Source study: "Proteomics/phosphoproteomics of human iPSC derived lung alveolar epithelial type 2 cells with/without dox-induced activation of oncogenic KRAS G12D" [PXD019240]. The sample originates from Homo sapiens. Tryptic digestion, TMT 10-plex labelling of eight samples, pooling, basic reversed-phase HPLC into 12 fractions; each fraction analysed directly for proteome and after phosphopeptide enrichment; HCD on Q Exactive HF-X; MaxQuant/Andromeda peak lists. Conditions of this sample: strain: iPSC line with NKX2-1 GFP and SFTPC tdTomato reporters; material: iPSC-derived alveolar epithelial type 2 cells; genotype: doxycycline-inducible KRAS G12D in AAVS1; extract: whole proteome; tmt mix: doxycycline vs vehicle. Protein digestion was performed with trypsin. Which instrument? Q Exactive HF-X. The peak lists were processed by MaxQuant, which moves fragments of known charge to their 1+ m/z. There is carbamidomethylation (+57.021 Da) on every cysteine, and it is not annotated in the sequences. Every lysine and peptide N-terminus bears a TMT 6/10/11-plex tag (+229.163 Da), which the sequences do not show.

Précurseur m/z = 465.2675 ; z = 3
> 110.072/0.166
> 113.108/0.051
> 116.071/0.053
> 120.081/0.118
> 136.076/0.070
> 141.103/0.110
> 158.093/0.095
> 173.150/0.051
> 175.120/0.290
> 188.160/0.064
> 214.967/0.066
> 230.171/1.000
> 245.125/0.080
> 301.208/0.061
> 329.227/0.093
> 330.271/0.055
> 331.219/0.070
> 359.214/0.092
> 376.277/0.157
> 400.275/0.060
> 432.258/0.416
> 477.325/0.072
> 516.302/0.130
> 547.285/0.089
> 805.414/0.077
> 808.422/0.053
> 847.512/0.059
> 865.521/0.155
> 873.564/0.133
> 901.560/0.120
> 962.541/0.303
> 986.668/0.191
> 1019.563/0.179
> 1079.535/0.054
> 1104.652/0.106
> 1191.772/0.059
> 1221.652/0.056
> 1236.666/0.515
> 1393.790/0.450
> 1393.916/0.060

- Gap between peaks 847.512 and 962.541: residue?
  Taking the difference yields 115.029, in agreement with asparagine (N) with deamidation, residue mass 115.027.

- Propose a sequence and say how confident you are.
  EMKN[Deamidated]GLSR
Match probability: 0.99

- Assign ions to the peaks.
  - y1, 175.120
- y4, 432.258
- y5, 547.285
- b1, 359.214
- b3, 847.512
- b4, 962.541
- b5, 1019.563
- y1-NH3, 158.093
- y2-NH3, 245.125
- a1, 331.219
- precursor, 1393.790
- whole tag, 230.171